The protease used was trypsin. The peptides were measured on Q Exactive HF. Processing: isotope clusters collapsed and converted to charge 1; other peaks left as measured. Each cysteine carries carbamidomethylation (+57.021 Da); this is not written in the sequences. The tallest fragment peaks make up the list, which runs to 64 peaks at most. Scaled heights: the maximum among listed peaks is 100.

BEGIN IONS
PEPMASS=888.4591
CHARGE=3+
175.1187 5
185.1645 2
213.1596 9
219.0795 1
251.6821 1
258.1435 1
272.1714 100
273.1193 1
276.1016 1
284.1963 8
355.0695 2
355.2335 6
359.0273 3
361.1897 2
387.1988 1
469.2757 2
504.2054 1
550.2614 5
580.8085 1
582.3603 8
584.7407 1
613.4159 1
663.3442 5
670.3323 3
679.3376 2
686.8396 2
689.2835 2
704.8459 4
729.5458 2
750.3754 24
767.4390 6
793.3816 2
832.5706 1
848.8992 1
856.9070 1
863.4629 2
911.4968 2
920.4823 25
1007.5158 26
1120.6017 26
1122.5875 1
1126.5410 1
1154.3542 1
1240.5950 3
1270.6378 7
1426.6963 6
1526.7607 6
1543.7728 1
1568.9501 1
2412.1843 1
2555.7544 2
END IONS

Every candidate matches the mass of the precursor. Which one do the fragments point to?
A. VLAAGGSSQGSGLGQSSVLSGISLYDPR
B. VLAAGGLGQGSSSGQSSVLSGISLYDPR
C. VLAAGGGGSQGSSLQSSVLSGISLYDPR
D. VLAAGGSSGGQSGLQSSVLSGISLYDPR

Candidate B.

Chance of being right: 99%
Labelled peaks: 175.1187 is y1; 185.1645 is a2; 213.1596 is b2; 258.1435 is int LSG; 272.1714 is y2; 273.1193 is int QGS; 284.1963 is b3; 355.2335 is b4; 387.1988 is y3; 469.2757 is b6; 550.2614 is y4; 582.3603 is b7; 663.3442 is y5; 750.3754 is y6; 767.4390 is b9; 863.4629 is y7; 911.4968 is b11; 920.4823 is y8; 1007.5158 is y9; 1120.6017 is y10; 1270.6378 is b15; 1426.6963 is b17-H2O; 1543.7728 is b18